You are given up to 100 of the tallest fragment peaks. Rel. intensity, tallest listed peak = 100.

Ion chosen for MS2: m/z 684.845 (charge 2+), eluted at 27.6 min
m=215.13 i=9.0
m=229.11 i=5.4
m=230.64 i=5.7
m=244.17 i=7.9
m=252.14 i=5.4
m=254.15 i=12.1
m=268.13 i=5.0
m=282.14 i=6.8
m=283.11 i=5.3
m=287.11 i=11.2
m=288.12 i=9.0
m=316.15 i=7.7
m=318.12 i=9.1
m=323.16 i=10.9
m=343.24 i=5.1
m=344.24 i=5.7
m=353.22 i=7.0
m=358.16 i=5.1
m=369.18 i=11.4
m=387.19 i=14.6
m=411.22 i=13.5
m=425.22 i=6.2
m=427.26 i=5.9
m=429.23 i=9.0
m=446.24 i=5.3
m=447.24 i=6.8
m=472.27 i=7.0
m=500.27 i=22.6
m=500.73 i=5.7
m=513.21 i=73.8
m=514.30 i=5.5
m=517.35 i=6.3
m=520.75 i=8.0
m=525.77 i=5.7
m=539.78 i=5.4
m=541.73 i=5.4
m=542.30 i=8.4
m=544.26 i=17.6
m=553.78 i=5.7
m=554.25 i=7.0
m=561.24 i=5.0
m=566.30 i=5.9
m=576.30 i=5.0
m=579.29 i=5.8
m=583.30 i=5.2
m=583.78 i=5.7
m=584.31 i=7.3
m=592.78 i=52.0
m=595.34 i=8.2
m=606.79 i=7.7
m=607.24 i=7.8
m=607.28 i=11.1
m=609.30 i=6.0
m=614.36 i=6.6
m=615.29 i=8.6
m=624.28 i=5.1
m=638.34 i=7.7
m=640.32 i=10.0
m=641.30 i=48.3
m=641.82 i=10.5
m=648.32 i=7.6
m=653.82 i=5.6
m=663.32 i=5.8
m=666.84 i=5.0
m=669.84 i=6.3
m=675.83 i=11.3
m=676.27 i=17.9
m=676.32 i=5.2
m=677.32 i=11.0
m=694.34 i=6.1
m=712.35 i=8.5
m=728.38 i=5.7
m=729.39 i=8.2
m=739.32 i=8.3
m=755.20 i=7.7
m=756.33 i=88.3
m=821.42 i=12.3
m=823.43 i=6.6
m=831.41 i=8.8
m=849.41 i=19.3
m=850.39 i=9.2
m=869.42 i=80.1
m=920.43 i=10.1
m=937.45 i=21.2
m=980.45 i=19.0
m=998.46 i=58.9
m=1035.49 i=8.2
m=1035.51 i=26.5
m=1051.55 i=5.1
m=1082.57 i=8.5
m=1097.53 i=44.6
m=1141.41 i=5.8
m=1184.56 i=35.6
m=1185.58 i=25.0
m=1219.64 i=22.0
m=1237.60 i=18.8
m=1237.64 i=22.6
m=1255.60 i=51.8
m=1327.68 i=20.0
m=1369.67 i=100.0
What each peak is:
* 244.17 = a3+
* 254.15 = b3-H2O+
* 287.11 = y2+
* 316.15 = internal-SVE
* 353.22 = b4-H2O+
* 387.19 = internal-ASVE
* 500.27 = b5+
* 513.21 = y4+
* 583.78 = y10-H2O++
* 592.78 = y10++
* 595.34 = b6-H2O+
* 624.28 = y5-NH3+
* 641.30 = y5+
* 675.83 = precursor-H2O++
* 676.32 = precursor-NH3++
* 728.38 = b7+
* 756.33 = y6+
* 869.42 = y7+
* 980.45 = y8-H2O+
* 998.46 = y8+
* 1082.57 = b10+
* 1097.53 = y9+
* 1184.56 = y10+
* 1219.64 = b11+
* 1237.60 = y11-H2O+
* 1255.60 = y11+
Call: IASVELDKPEHM
Match probability: 99%
Mods: none; Molecular formula: C59H97N15O20S; Monoisotopic mass: 1367.6755 Da; Matched intensity: 49%; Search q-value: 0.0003; Protein's organism: Caulobacter vibrioides; Measured neutral mass: 1367.675 Da; Cleavage: one end was not made by the enzyme; Order taken from the database: P9-E10

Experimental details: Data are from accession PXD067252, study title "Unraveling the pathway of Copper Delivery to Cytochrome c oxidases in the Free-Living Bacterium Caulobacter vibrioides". Sample organism: Caulobacter vibrioides NA1000. Experimental condition: strain: NA1000; material: whole cells. Cleaved with trypsin. The instrument was timsTOF Pro.